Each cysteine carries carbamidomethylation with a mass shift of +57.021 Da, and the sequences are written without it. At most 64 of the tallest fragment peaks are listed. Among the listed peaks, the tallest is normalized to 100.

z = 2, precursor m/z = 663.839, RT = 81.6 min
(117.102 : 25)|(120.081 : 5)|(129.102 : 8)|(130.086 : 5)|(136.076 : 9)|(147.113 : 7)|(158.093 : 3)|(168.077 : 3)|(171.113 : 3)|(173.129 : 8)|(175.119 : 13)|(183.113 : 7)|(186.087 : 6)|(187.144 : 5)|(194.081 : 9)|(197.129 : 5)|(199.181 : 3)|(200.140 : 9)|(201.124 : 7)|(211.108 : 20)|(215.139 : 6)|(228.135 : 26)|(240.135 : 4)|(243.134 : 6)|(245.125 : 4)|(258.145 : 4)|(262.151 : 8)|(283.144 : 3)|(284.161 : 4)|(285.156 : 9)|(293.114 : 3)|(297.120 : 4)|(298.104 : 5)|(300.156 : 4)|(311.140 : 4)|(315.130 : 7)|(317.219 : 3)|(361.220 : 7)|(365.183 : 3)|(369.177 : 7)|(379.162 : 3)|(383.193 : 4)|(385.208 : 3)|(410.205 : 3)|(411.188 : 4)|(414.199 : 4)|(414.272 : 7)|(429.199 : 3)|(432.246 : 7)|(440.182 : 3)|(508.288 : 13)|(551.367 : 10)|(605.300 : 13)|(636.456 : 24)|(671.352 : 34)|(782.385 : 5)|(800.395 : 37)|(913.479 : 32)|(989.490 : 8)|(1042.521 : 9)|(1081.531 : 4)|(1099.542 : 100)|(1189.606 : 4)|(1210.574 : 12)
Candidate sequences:
  VQGEIEYFVSR - 99%
Molecular formula: C60H91N15O19; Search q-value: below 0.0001; Species: Fusobacterium nucleatum; Measured neutral mass: 1325.663 Da; Residues whose order the peaks leave open: V1-Q2
Fragment assignments: 1099.542: y_9; 800.395: y_6; 671.352: y_5; 913.479: y_7; 228.135: b_2; 211.108: b_2-NH3; 175.119: y_1; 605.300: y_10-H2O++; 508.288: y_4; 1210.574: y_10-NH3; 1042.521: y_8; 285.156: b_3; 136.076: Y immonium; 200.140: a_2; 262.151: y_2; 361.220: y_3; 315.130: int. QGE; 215.139: int. EI-CO; 243.134: int. EI; 186.087: int. QG; 782.385: y_6-H2O; 120.081: F immonium; 245.125: y_2-NH3; 297.120: int. QGE-H2O; 1081.531: y_9-H2O; 414.199: b_4; 311.140: int. YF; 300.156: int. GEI; 440.182: int. EYF; 158.093: y_1-NH3; 293.114: int. EY; 410.205: int. YFV; 429.199: int. GEIE; 283.144: int. YF-CO

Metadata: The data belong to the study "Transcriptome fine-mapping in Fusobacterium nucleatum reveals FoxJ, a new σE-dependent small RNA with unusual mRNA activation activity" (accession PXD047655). This one is from Fusobacterium nucleatum subsp. nucleatum ATCC 23726. Digestion protease: trypsin. The spectra come from Orbitrap Fusion, and fragmentation was by HCD.